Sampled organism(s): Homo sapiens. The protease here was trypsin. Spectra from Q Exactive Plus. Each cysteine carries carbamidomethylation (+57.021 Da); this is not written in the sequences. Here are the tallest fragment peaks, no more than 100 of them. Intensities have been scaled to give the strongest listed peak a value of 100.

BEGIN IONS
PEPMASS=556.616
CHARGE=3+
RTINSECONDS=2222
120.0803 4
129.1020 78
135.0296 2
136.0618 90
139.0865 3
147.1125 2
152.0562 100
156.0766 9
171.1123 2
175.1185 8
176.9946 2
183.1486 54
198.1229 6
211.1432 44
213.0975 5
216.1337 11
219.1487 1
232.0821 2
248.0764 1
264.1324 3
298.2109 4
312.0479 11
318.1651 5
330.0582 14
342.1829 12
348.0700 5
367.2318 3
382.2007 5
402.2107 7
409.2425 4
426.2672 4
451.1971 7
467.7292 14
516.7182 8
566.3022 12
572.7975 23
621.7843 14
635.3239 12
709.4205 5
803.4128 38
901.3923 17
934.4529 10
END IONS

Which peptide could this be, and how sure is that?
SKPIPIMPAS(ph)PQKGH
Confidence: near certain, 98%

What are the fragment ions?
803.4128 = y8-H3PO4+, 572.7975 = y11-H3PO4++, 901.3923 = y8+, 467.7292 = y9-H3PO4++, 621.7843 = y11++, 566.3022 = y5+, 635.3239 = y6-H3PO4+, 342.1829 = PIM internal, 216.1337 = b2+, 934.4529 = y9-H3PO4+, 156.0766 = y1+, 516.7182 = y9++, 451.1971 = y8++, 402.2107 = y8-H3PO4++, 198.1229 = b2-H2O+, 318.1651 = y6-H3PO4++, 213.0975 = y2+, 409.2425 = b4-NH3+, 426.2672 = b4+

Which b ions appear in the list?
b2 and b4.

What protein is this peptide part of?
Dynamin-1-like protein (DNM1L, O00429), residues 607 to 621.

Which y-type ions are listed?
y1, y2, y5, y8, y9 and y11.